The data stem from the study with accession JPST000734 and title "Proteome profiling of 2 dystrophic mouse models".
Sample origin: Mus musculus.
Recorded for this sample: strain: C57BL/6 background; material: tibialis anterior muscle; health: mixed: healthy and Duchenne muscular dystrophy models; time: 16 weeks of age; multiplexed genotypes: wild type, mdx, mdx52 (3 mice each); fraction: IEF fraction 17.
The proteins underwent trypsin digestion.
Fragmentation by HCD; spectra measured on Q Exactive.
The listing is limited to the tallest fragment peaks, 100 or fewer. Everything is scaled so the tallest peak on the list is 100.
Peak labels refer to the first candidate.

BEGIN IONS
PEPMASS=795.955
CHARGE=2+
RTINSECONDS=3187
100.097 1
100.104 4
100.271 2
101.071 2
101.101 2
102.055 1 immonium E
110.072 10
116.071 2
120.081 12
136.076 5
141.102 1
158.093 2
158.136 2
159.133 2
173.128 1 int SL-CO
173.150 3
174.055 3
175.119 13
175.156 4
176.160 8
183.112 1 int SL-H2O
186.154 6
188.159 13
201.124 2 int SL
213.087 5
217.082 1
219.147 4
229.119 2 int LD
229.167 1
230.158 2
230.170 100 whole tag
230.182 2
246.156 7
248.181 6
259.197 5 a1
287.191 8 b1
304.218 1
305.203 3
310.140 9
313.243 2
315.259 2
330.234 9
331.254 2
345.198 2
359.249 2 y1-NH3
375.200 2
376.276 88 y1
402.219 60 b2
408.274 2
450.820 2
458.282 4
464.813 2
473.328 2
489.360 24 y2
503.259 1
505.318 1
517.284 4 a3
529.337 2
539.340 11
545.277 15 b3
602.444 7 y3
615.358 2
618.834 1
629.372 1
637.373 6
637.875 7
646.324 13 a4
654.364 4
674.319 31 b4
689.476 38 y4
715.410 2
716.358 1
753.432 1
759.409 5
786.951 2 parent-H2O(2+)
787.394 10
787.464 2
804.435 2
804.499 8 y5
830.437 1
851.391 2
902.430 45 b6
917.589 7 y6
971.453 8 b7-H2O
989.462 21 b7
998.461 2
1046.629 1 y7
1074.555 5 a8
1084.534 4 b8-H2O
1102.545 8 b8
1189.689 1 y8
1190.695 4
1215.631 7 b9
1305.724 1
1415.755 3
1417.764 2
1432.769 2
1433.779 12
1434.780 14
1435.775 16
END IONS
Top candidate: [+229.1629]-GDE[+14.0157]ELDSLIK[+229.1629] (probable)
Modifications: a TMT 6/10/11-plex tag on the N-terminus, methylation on E3 and a TMT 6/10/11-plex tag on K10; Elemental formula: C64[13C]8H121N13[15N]2O24; Calculated mass: 1589.8918 Da; Share of listed intensity explained: 65%; Bonds covered: 9 of 9; Residues the ladder does not order: none